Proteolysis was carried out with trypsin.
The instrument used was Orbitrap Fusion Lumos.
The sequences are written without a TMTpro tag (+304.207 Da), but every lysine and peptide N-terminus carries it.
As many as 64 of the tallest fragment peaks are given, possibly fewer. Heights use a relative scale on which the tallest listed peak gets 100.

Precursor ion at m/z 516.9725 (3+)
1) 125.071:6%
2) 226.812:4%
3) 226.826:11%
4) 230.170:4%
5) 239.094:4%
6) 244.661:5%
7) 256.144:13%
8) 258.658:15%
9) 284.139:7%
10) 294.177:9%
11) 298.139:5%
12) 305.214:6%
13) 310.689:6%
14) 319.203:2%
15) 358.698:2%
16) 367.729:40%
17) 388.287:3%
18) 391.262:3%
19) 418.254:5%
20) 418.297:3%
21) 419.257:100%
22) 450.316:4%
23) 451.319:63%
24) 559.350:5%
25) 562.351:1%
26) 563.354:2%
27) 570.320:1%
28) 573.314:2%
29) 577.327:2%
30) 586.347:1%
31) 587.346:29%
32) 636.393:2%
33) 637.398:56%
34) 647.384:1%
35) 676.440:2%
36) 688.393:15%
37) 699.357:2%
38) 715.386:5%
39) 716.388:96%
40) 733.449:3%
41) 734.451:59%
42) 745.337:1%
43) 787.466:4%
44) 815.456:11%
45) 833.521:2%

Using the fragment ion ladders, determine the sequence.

With m/z 516.9725 and charge 3+, the precursor has a neutral mass of 1547.896 Da.

Reading from the C-terminal end, the y series starts at water plus a proton (19.018):
y1 451.319: +432.301 = K(+304.21)
y2 637.398: +186.079 = W
y3 734.451: +97.053 = P
y4 833.521: +99.070 = V
End of the y ladder to MH+: 715.38 = an unassigned stretch

The b series goes from the N-terminus, and its starting value is a proton (1.007):
b1 419.257: +418.250 = N with the terminal +304.21
b3 587.346: +168.089 = a gap (could be A + P, in either order)
b4 716.388: +129.042 = E
b5 815.456: +99.068 = V
From the final b ion to the full peptide (MH+, water subtracted): 715.44 = an unassigned stretch

So far the sequence reads N(168.089 Da)EVPWK, with masses in place of the unread parts.

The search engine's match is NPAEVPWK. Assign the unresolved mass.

- PA: calculated 168.090, observed 168.089
Peptide mass: 1547.896 Da (calculated).

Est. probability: 0.99
What each peak is:
256.144: int PW-CO
284.139: int PW
298.139: int PAE
305.214: cleaved tag
310.689: y2-NH3++
319.203: y2++
367.729: y3++
391.262: a1+
419.257: b1+
451.319: y1+
559.350: a3+
570.320: b3-NH3+
587.346: b3+
637.398: y2+
688.393: a4+
699.357: b4-NH3+
716.388: b4+
734.451: y3+
787.466: a5+
815.456: b5+
833.521: y4+